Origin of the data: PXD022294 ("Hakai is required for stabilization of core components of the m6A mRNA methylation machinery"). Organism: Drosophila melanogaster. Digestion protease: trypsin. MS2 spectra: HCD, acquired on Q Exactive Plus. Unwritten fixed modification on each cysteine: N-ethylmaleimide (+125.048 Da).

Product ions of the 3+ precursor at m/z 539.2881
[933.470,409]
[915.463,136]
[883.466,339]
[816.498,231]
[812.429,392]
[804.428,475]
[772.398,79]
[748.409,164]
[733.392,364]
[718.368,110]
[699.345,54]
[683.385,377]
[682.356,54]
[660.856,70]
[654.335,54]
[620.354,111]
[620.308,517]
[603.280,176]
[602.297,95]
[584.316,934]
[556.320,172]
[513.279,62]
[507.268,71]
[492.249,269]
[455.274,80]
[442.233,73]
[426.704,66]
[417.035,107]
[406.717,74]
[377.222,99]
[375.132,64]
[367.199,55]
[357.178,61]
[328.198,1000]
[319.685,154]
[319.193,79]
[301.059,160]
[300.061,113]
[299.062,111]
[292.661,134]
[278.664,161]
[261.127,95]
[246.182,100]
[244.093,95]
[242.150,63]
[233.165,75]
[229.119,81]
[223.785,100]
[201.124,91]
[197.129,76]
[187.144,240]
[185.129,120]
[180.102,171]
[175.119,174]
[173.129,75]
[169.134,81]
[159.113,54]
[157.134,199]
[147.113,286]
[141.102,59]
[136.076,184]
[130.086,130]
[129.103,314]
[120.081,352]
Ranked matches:
1. ALRNEVEALQDMVK [0.99]
PTMs: none
Monoisotopic mass: 1614.8399 Da
Precursor mass error: +1.6 ppm
Matched intensity: 59%
Bond coverage: 11 of 13
Residues whose order the peaks leave open: A1-L2, R3-N4
Peak labels: 129.103: y_1-H2O; 130.086: y_1-NH3; 147.113: y_1; 157.134: a_2; 185.129: b_2; 201.124: internal EV-CO; 229.119: internal EV; 242.150: internal LQ; 244.093: internal NE; 246.182: y_2; 292.661: b_5++; 357.178: internal LQD; 367.199: y_6++; 375.132: internal QDM; 377.222: y_3; 406.717: b_7++; 442.233: b_8++; 455.274: b_4; 492.249: y_4; 513.279: internal LRNE; 556.320: a_5; 584.316: b_5; 602.297: y_5-H2O; 603.280: y_5-NH3; 620.308: y_5; 683.385: b_6; 733.392: y_6; 804.428: y_7; 812.429: b_7; 883.466: b_8; 915.463: y_8-H2O; 933.470: y_8